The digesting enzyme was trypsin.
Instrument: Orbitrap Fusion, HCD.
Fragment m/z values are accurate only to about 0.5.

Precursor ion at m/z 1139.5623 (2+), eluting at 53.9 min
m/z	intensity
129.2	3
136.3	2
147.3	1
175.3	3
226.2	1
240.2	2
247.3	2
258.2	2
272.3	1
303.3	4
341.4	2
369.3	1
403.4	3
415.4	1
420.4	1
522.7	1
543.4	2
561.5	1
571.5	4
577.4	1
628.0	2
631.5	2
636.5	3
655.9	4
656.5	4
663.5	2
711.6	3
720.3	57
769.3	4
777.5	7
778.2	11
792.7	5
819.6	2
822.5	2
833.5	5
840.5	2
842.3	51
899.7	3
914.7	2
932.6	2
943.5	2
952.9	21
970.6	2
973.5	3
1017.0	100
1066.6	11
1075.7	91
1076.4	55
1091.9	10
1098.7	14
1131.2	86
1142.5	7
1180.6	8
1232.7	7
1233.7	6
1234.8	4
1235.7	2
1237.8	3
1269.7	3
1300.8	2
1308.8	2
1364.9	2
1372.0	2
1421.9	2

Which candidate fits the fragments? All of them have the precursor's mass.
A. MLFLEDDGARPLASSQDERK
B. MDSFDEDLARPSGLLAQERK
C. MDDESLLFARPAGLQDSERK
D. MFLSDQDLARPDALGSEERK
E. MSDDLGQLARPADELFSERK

B

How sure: confident
Fragment ions:
y1-H2O 129.2
b2 247.3
y2 303.3
y5 631.5
y12 2+ 663.5
y13 2+ 720.3
y14 2+ 777.5
y15 2+ 842.3
y16 2+ 899.7
y8 914.7
y18 2+ 1017.0
b19 2+ 1066.6
y10 1098.7
b10 1180.6
y11-NH3 1237.8
y12-NH3 1308.8